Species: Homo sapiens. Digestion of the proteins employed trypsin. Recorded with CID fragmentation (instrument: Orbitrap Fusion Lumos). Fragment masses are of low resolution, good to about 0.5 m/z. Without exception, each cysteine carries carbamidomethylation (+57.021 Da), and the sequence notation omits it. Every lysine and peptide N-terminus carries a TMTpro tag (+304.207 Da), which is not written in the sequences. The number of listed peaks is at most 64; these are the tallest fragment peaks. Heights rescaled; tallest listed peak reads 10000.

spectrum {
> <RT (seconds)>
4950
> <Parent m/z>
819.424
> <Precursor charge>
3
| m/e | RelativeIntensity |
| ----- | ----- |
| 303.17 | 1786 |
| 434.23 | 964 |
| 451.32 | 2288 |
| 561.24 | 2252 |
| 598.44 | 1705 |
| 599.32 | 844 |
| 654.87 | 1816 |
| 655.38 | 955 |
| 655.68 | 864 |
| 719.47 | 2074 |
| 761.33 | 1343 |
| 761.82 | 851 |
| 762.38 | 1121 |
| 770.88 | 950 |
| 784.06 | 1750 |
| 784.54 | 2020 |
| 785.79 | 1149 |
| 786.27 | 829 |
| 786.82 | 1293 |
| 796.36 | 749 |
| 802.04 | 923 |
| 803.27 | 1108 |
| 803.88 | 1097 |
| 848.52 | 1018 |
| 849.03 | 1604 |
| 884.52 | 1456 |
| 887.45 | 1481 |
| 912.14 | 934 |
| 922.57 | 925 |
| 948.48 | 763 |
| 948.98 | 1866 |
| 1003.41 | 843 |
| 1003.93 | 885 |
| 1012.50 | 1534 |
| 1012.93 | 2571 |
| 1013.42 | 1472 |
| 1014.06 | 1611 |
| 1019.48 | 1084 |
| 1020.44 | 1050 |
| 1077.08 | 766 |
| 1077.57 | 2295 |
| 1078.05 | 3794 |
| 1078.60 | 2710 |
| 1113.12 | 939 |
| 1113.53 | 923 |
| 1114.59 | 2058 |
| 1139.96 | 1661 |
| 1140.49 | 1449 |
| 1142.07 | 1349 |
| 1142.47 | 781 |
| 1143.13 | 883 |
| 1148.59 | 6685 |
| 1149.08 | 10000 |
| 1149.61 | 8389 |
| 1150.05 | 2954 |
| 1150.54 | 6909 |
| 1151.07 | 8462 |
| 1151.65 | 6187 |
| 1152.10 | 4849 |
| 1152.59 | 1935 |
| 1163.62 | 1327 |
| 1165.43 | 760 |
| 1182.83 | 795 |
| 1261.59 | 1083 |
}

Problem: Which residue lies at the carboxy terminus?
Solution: Arginine (R).

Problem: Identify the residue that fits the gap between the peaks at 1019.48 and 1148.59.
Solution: The spacing of 129.11 matches glutamate (E), whose residue mass is 129.04.

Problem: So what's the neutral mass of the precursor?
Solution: By the relation M = (m/z − 1.00728) × 3, M is 2455.250 Da.

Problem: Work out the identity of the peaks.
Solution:
mz,ion
303.17,y2 +QR
561.24,y4 +EE
761.33,y6 +AE
1019.48,y8 +EE
1148.59,y9 +E
1261.59,y10 +L
912.14,y12^2 +KE
434.23,b1 +E
598.44,b5^2
654.87,b6^2 +L
719.47,b7^2 +E
784.06,b8^2 +E
848.52,b9^2 +E
948.98,b11^2 +AE
1012.93,b12^2 +E
1077.57,b13^2 +E
1142.07,b14^2 +Q

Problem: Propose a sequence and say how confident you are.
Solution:
  ESLKELEEEAEEEQR: secure

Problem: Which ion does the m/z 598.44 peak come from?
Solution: The ion b5^2 gives the peak at m/z 598.44; it corresponds to the first 5 residues (ESLKE), charge 2+.

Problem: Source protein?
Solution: Phosducin-like protein 3 (PDCL3, Q9H2J4), residues 24 to 38.